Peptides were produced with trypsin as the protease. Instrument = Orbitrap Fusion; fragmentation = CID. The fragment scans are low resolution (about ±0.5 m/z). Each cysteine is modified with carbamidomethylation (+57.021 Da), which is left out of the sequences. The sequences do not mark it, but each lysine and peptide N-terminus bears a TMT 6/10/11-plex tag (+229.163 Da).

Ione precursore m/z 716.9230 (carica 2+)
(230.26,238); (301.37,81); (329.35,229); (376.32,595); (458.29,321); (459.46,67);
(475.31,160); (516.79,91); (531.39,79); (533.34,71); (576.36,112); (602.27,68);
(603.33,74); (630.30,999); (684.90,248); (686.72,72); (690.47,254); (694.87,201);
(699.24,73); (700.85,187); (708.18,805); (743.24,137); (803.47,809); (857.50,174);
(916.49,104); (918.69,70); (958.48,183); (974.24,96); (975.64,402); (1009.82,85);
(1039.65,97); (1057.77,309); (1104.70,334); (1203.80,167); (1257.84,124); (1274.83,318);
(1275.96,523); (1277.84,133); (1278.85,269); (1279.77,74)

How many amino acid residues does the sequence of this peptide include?
9 residues.

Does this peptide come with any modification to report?
Nope.

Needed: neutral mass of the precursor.
First m/z − 1.00728, then × 2: 1431.831 Da.

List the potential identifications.
VEGDLNTVK, near certain, 99%

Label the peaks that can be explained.
  301.37 a1
  329.35 b1
  376.32 y1
  458.29 b2
  459.46 b2 13C
  475.31 y2
  576.36 y3
  602.27 a4
  630.30 b4
  690.47 y4
  708.18 precursor-H2O^2+
  743.24 b5
  803.47 y5
  857.50 b6
  918.69 y6
  958.48 b7
  975.64 y7
  1039.65 b8-H2O
  1057.77 b8
  1104.70 y8